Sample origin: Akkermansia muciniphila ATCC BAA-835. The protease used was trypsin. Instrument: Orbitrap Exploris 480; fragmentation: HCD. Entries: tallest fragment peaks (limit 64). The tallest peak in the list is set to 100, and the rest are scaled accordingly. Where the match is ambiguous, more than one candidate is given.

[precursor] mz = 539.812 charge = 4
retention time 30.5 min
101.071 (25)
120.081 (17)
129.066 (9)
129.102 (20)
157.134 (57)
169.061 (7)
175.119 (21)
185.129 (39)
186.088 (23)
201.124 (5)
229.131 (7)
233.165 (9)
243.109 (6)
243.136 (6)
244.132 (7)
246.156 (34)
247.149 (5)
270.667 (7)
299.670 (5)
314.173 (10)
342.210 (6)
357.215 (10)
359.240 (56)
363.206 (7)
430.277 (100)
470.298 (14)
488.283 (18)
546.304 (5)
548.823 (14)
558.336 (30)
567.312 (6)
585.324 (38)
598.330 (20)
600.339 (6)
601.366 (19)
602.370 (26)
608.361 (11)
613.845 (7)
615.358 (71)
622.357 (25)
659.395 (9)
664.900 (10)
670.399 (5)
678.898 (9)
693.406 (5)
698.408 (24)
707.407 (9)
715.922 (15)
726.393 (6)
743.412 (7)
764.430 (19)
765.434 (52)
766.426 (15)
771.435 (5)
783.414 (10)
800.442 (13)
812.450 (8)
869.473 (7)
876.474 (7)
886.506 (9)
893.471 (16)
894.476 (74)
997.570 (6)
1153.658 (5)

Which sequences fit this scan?
KDLLDINGKVFIGQGQAIAR
Probability: 0.99
Competing matches: none

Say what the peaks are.
175.119 (y1), 246.156 (y2), 359.240 (y3), 430.277 (y4), 558.336 (y5), 615.358 (y6), 743.412 (y7), 800.442 (y8), 244.132 (b2), 357.215 (b3), 470.298 (b4), 585.324 (b5), 698.408 (b6), 812.450 (b7), 869.473 (b8), 997.570 (b9), 548.823 (b10++), 622.357 (b11++), 678.898 (b12++), 707.407 (b13++), 771.435 (b14++), 229.131 (y2-NH3), 342.210 (y3-NH3), 598.330 (y6-NH3), 299.670 (y6-NH3++), 726.393 (y7-NH3), 783.414 (y8-NH3), 567.312 (b5-H2O), 613.845 (b11-NH3++), 157.134 (int AI-CO), 185.129 (int AI), 186.088 (int GQ), 243.109 (int GQG), 101.071 (immonium Q), 120.081 (immonium F)

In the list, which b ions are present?
b2, b3, b4, b5, b6, b7, b8, b9, b10, b11, b12, b13 and b14.

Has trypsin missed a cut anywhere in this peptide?
n = 2; after K1 and K9.